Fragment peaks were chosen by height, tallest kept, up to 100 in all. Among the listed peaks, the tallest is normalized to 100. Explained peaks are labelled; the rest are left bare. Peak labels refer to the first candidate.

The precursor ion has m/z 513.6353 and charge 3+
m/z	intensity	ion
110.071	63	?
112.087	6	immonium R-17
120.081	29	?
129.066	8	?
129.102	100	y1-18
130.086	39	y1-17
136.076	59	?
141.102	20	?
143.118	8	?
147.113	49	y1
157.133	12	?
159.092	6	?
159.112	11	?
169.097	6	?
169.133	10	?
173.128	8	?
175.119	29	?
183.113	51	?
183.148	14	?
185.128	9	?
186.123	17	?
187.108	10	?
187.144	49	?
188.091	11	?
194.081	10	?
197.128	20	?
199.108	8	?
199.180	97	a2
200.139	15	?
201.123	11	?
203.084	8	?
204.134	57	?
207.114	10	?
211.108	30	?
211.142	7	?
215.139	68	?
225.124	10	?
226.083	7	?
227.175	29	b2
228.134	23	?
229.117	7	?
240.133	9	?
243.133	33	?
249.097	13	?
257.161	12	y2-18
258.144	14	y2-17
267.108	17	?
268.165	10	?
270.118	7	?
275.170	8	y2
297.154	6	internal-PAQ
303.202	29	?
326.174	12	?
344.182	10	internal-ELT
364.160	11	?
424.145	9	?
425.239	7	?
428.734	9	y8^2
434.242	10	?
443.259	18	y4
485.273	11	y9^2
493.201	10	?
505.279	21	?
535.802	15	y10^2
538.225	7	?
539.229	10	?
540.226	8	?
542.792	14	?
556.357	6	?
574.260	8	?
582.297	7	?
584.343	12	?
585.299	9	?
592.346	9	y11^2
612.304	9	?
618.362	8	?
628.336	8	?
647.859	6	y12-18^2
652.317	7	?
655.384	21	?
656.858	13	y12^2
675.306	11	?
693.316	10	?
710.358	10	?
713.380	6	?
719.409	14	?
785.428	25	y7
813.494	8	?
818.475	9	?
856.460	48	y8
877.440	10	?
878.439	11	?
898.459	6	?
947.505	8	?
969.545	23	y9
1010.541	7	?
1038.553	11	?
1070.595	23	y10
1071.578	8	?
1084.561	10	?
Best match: LLELTLAGREPAQK
Posterior probability: 0.99
Mods: none; Molecular formula: C68H119N19O21; Error: +0.8 ppm; Backbone bonds with an ion: 9 of 13; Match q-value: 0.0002; Residues whose order the peaks leave open: G8-E10, P11-A12

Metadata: Digested with trypsin. Mass spectrometer Q Exactive, fragmentation HCD.